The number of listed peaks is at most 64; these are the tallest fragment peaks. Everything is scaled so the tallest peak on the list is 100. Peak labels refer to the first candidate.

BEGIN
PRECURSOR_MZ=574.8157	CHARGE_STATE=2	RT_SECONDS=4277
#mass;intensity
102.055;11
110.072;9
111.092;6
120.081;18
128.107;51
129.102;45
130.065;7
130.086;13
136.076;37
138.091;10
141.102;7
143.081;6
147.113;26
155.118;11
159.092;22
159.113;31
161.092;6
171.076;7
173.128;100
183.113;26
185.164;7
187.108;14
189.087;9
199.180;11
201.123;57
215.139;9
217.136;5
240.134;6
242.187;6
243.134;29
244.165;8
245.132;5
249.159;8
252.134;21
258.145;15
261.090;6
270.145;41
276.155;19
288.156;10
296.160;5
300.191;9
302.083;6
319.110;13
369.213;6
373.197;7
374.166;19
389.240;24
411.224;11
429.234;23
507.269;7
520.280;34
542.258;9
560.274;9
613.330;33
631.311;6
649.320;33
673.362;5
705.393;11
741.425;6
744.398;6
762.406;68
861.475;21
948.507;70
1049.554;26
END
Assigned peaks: 147.113 is y1 +K, 276.155 is y2 +E, 389.240 is y3 +L, 520.280 is y4 +M, 649.320 is y5 +E, 762.406 is y6 +L, 861.475 is y7 +V, 948.507 is y8 +S, 1049.554 is y9 +T, 201.123 is b2 +VT, 288.156 is b3 +S, 129.102 is y1-H2O, 130.086 is y1-NH3, 258.145 is y2-H2O, 631.311 is y5-H2O, 744.398 is y6-H2O, 373.197 is y6-NH3²⁺, 183.113 is b2-H2O, 270.145 is b3-H2O, 369.213 is b4-H2O, 173.128 is a2, 159.113 is internal SV-CO, 161.092 is internal TS-CO, 171.076 is internal TS-H2O, 187.108 is internal SV, 189.087 is internal TS, 215.139 is internal LE-CO, 217.136 is internal ML-CO, 243.134 is internal LE, 245.132 is internal ML, 261.090 is internal EM, 300.191 is internal SVL, 429.234 is internal SVLE, 102.055 is imm(E)
Assignment: VTSVLEMLEK (almost certain, 99%)
Modifications: none | Formula: C50H89N11O17S | Neutral mass: 1147.617 Da | Order taken from the database: none

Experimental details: Sample source (organism): Drosophila melanogaster. Digestion protease: trypsin. The instrument in this experiment was Q Exactive; ions were fragmented by HCD.